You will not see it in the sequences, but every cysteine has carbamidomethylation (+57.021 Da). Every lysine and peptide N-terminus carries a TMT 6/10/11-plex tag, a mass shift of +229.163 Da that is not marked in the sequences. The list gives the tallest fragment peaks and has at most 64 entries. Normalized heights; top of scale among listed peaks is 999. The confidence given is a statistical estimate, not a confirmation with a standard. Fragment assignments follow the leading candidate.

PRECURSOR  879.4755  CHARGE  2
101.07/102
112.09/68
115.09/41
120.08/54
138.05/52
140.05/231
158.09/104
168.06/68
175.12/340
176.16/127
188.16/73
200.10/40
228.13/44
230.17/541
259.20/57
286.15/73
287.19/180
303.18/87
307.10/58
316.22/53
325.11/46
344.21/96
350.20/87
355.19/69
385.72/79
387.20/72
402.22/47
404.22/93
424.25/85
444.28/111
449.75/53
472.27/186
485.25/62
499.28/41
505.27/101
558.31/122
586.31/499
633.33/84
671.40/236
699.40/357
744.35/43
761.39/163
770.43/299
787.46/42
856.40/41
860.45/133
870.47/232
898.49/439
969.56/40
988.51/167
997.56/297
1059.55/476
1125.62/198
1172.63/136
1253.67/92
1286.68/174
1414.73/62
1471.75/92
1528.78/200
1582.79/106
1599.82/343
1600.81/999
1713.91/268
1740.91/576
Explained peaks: y_1 175.12 | y_3 303.18 | y_4 404.22 | y_5 505.27 | y_6 633.33 | y_7 761.39 | y_8 860.45 | y_9 988.51 | y_10 1059.55 | y_11 1172.63 | y_12 1286.68 | y_13 1414.73 | y_14 1471.75 | b_1 287.19 | b_2 344.21 | b_3 472.27 | b_4 586.31 | b_5 699.40 | b_6 770.43 | b_7 898.49 | b_8 997.56 | b_9 1125.62 | b_10 1253.67 | y_1-NH3 158.09 | y_3-NH3 286.15 | y_4-NH3 387.20 | y_7-NH3 744.35 | a_1 259.20 | a_2 316.22 | a_3 444.28 | a_4 558.31 | a_5 671.40 | a_8 969.56 | precursor-H2O++ 870.47 | int. AQ 200.10 | int. NI 228.13 | Imm-Q 101.07 | Imm-R-NH3 112.09 | tag ion 230.17
Likeliest peptide: GGQNIAQVQQTTGAR
Probability correct: 0.99
Mods: only the fixed ones
Precursor error: -1.1 ppm
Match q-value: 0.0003
Protein: K Homology domain-containing protein (NEMVEDRAFT_v1g190891, A7SKT2)
Neutral mass: 1756.936 Da
Order not shown by the fragments: G13-A14

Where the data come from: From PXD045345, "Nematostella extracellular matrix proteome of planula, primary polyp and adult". Sample organism: Nematostella vectensis. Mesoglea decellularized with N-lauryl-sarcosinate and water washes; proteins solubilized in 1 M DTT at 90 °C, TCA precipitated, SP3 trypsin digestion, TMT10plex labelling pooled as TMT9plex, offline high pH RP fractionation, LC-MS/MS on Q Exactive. Experimental condition: material: decellularized mesoglea (extracellular matrix). Peptides were produced with trypsin as the protease. Instrument: Q Exactive.